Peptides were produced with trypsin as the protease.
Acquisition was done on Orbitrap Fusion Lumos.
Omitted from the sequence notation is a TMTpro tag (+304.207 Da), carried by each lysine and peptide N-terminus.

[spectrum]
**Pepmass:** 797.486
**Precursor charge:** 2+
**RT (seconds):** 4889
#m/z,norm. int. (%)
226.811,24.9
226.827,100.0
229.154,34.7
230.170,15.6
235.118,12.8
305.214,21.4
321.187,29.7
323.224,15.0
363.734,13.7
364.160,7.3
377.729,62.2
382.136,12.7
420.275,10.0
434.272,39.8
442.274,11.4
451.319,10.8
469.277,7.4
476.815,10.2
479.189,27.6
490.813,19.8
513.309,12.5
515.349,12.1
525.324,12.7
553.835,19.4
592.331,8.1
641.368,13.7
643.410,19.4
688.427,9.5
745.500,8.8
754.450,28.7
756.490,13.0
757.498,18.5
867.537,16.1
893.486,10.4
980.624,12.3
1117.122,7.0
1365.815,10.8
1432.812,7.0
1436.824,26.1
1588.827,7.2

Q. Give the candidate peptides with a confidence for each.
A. HAQILISGLQPL
ID confidence: secure

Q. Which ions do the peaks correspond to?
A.
ion	m/z
y2	229.154
whole tag	305.214
b1	442.274
b6(2+)	490.813
b2	513.309
b7-H2O(2+)	525.324
b8-H2O(2+)	553.835
b3	641.368
b4	754.450
b5	867.537
b6	980.624
b10	1365.815

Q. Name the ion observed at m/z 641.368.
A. Identity of m/z 641.368: b3 - the first 3 residues (HAQ), charge 1+.

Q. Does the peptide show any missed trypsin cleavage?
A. No missed cleavages.